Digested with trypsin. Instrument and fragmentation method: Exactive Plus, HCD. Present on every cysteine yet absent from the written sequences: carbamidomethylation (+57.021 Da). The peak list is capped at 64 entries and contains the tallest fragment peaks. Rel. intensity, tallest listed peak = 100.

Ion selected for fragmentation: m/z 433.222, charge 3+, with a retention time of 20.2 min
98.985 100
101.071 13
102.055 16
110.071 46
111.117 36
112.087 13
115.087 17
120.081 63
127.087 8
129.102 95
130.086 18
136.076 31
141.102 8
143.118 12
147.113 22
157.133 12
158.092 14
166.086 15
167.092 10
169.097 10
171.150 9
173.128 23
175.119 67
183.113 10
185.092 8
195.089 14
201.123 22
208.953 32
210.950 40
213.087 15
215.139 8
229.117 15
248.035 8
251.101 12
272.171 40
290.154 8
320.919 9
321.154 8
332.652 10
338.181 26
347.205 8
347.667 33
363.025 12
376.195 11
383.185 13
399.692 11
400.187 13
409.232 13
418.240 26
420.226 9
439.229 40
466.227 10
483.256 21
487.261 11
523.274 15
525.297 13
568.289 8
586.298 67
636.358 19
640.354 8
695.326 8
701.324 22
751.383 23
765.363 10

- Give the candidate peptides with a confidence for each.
  KKENPDFTYR (confidence 99%)

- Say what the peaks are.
  102.055 immonium E | 112.087 immonium R-NH3 | 120.081 immonium F | 129.102 b2^2 | 136.076 immonium Y | 158.092 y1-NH3 | 175.119 y1 | 321.154 y2-NH3 | 338.181 y2 | 399.692 y6^2 | 439.229 y3 | 483.256 b4-NH3 | 568.289 y4-H2O | 586.298 y4 | 701.324 y5

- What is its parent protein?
  Lysine--tRNA ligase (lysS, Q2RM49), residues 387 to 396; it is shared, with other genes numbering 1.

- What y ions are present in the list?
  y1, y2, y3, y4, y5 and y6.

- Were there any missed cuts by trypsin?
  Missed cleavage count: 2; located after K1 and K2.

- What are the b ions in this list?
  b2.